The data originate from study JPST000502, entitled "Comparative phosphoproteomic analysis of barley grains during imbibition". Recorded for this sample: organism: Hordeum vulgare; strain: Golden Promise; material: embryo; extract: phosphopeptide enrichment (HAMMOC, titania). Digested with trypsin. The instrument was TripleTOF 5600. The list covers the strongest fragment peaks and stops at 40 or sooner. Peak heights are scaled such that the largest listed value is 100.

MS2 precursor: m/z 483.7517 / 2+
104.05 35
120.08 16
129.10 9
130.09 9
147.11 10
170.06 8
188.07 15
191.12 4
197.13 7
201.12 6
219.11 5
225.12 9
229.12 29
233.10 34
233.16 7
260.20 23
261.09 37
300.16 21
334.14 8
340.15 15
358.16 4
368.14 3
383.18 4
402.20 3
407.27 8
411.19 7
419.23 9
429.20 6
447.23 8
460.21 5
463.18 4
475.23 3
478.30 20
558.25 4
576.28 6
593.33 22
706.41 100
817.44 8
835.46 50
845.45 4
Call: MELDAFLK
Posterior probability: 99%
Modified residues: none; Calculated monoisotopic mass: 965.4892 Da; Mass error: -0.4 ppm; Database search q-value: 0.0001; Precursor neutral mass: 965.489 Da
Explained peaks:
104.05: M immonium
120.08: F immonium
130.09: y1-NH3
147.11: y1
201.12: internal LD-CO
219.11: internal AF
229.12: internal LD
233.10: a2
260.20: y2
261.09: b2
300.16: internal LDA
334.14: internal DAF
340.15: internal ELD-H2O
358.16: internal ELD
407.27: y3
447.23: internal LDAF
475.23: precursor-NH3++
478.30: y4
593.33: y5
706.41: y6
817.44: y7-H2O
835.46: y7